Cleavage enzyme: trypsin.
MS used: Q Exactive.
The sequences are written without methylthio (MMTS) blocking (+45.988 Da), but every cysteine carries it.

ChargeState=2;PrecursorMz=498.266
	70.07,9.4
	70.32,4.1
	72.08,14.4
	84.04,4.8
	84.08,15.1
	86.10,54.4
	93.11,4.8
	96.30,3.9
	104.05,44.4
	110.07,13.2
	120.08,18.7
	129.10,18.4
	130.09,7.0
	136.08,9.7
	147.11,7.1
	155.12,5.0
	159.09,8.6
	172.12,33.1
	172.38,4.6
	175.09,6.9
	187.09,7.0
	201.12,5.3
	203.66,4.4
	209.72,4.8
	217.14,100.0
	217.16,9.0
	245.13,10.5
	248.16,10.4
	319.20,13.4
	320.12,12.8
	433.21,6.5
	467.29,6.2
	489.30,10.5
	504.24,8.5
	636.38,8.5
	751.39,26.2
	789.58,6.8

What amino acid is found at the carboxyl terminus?
Lysine, i.e. K.

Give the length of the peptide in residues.
9 residues.

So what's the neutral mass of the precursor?
A neutral mass of 994.517 Da follows from (m/z − 1.00728) × 2.

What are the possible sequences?
MIDFGLATK
Confidence: 99%

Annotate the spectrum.
217.14 -> a2, 86.10 -> immonium L/I, 104.05 -> immonium M, 751.39 -> y7, 120.08 -> immonium F, 129.10 -> y1-18, 84.08 -> immonium K-17, 319.20 -> y3, 320.12 -> DFG internal, 245.13 -> b2, 489.30 -> y5, 248.16 -> y2, 636.38 -> y6, 147.11 -> y1, 130.09 -> y1-17, 433.21 -> IDFG internal